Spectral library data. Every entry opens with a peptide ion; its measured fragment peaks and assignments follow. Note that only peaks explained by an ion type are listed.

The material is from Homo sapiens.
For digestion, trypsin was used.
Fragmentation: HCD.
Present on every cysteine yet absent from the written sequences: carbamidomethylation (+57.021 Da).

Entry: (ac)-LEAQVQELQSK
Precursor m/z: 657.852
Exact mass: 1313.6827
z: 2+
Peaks
pk 128.107 100 a1
pk 129.102 49 y1-H2O
pk 130.086 23 y1-NH3
pk 147.113 32 y1
pk 234.144 27 y2
pk 257.149 66 a2
pk 267.133 35 b2-H2O
pk 285.144 64 b2
pk 329.147 11 internal-EAQ
pk 339.167 11 internal-VQE-H2O
pk 344.191 15 y3-H2O
pk 345.174 17 y3-NH3
pk 356.179 19 b3
pk 357.176 17 internal-VQE
pk 362.202 20 y3
pk 371.194 12 internal-QEL
pk 475.292 24 y4
pk 484.246 20 b4
pk 604.339 24 y5
How sure: firm, 99%

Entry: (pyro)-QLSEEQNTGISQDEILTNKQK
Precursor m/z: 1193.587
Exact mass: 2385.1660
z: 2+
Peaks
pk 147.112 11 y1
pk 199.070 9 internal-SE-H2O
pk 216.099 9 internal-NT
pk 217.080 11 internal-SE
pk 243.107 8 internal-QN
pk 258.145 10 y2-NH3
pk 328.111 17 internal-SEE-H2O
pk 346.122 22 internal-SEE
pk 403.266 16 y3
pk 517.307 18 y4
pk 570.239 34 b5
pk 618.356 60 y5
pk 731.437 54 y6
pk 844.523 21 y7
pk 908.978 13 y16++
pk 913.386 47 b8
pk 1038.014 14 y18++
pk 1088.590 36 y9
pk 1185.072 100 parent-NH3++
pk 1303.681 81 y11
pk 1473.785 36 y13
pk 1574.834 14 y14
How sure: firm, 99%

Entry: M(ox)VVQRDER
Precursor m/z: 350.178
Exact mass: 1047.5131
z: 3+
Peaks
pk 158.093 4 y1-NH3
pk 175.119 39 y1
pk 219.116 14 a2
pk 286.152 5 y2-H2O
pk 287.136 6 y2-NH3
pk 288.149 7 y4++
pk 304.162 100 y2
pk 328.846 14 parent-CH4SO+++
pk 343.173 6 y5-H2O++
pk 343.665 13 y5-NH3++
pk 352.178 25 y5++
pk 393.200 5 y6-NH3++
pk 400.193 8 internal-QRD
pk 401.712 52 y6++
pk 419.188 10 y3
pk 451.246 11 y7++
pk 499.263 18 internal-VQRD
pk 558.264 6 y4-NH3
pk 686.324 15 y5-NH3
How sure: firm, 99%

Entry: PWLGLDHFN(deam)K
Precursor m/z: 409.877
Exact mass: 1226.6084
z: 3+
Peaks
pk 110.071 31 imm(H)
pk 120.081 31 imm(F)
pk 129.102 45 y1-H2O
pk 130.086 31 y1-NH3
pk 143.117 18 internal-LG-CO
pk 147.113 33 y1
pk 159.091 74 imm(W)
pk 171.112 12 internal-LG
pk 253.091 13 internal-DH
pk 256.143 83 a2
pk 262.138 15 y2
pk 272.175 50 internal-WL-CO
pk 273.636 16 y4++
pk 284.138 74 b2
pk 285.135 16 internal-HF
pk 300.170 7 internal-WL
pk 397.221 7 b3
pk 399.222 6 internal-LGLD
pk 400.161 18 internal-DHF
pk 416.203 17 y7++
pk 423.198 7 internal-GLDH
pk 454.240 14 b4
pk 472.745 36 y8++
pk 541.259 6 b9++
pk 546.264 25 y4
pk 557.274 31 y9-NH3++
pk 565.784 6 y9++
pk 661.296 25 y5
pk 682.352 12 b6
pk 774.380 12 y6
pk 813.387 18 y7-H2O
pk 831.397 100 y7
pk 944.487 25 y8
How sure: firm, 99%